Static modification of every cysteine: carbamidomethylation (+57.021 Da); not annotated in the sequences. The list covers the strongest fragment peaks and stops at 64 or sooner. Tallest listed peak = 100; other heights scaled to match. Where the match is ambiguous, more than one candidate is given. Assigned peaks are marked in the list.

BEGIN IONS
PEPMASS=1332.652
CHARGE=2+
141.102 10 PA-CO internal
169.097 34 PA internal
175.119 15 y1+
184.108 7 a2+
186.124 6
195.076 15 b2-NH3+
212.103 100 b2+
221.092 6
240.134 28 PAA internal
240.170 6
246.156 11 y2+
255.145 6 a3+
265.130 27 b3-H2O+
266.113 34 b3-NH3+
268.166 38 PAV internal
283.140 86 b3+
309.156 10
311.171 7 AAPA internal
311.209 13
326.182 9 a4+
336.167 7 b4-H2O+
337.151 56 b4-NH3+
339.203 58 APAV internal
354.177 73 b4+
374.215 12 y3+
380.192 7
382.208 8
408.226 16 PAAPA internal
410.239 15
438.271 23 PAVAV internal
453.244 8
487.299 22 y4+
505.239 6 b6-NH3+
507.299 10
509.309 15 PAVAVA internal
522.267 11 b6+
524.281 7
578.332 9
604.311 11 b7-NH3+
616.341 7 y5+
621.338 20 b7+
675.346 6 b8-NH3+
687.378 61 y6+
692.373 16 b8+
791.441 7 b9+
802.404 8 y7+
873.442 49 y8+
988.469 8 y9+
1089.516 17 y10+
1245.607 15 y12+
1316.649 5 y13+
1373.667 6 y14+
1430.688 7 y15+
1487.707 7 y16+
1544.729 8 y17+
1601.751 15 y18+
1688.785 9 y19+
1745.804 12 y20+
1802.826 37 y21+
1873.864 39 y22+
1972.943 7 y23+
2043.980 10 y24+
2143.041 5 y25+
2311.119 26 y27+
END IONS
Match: NPAAPAVAVAGGSGGGGGAGVTDADAELQAR - 99%
PTMs: none
Elemental formula: C109H178N36O42
Share of listed intensity explained: 92%
Backbone bonds with an ion: 27 of 30
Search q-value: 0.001
Protein's organism: Spodoptera frugiperda
Observed mass: 2663.289 Da

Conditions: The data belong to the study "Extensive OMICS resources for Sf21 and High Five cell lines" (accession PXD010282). The study's record names Spodoptera frugiperda and Trichoplusia ni. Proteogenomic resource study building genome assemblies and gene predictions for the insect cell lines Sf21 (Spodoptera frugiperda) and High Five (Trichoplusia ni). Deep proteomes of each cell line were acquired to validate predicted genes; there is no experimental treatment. Sample conditions: strain: Sf21; material: cells; extract: tryptic peptides, high pH reversed-phase prefractionated; method: MaxQuant Andromeda peak list, HCD FTMS. The enzyme used for digestion was trypsin. Fragments with a clear isotope pattern were recalculated as singly charged ions.